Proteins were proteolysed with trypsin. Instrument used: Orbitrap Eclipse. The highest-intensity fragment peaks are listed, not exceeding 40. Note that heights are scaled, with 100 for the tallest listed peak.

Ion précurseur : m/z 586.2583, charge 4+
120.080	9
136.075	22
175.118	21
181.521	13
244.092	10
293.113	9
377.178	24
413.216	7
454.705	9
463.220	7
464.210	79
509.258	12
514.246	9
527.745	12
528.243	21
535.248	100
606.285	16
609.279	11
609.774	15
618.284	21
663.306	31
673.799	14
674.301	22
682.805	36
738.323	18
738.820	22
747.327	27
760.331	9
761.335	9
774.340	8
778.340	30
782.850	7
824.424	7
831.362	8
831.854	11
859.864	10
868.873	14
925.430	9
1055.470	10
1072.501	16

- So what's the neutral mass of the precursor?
  Taking the proton mass 1.00728 off the m/z and then multiplying by 4 gives 2341.004 Da.

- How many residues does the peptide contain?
  It contains 21 residues.

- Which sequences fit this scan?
  QSHRPGDFFYEEADGAASSDR 99%

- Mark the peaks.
  535.25 -> y5 | 464.21 -> y4 | 682.81 -> b11^2+ | 663.31 -> y7 | 778.34 -> y8 | 747.33 -> b12^2+ | 377.18 -> y3 | 674.30 -> b11-H2O^2+ M+1 | 738.82 -> b12-NH3^2+ | 136.08 -> imm(Y) | 528.24 -> b9-NH3^2+ | 618.28 -> b10^2+ | 175.12 -> y1 | 738.32 -> b12-H2O^2+ | 1072.50 -> b9 | 606.29 -> y6 | 609.77 -> b10-NH3^2+ | 673.80 -> b11-H2O^2+ | 868.87 -> b15^2+ | 509.26 -> b4 | 527.75 -> b9-H2O^2+ | 609.28 -> b10-H2O^2+ | 831.85 -> b14-NH3^2+ | 244.09 -> internal-ADG | 859.86 -> b15-H2O^2+ | 1055.47 -> b9-NH3 | 761.34 -> b7-NH3 | 120.08 -> imm(F) | 454.71 -> b8-NH3^2+ | 293.11 -> internal-YE | 925.43 -> b8 | 760.33 -> y8-H2O | 774.34 -> b13-NH3^2+ | 831.36 -> y9-H2O | 463.22 -> b8^2+ | 782.85 -> b13^2+

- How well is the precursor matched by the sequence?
  The calculated m/z equals 586.2572; accordingly, the error equals +1.9 ppm.

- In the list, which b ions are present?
  b4, b8, b9, b10, b11, b12, b13 and b15.

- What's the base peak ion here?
  That's y5 at m/z 535.248, in other words the last 5 residues (ASSDR), charge 1+.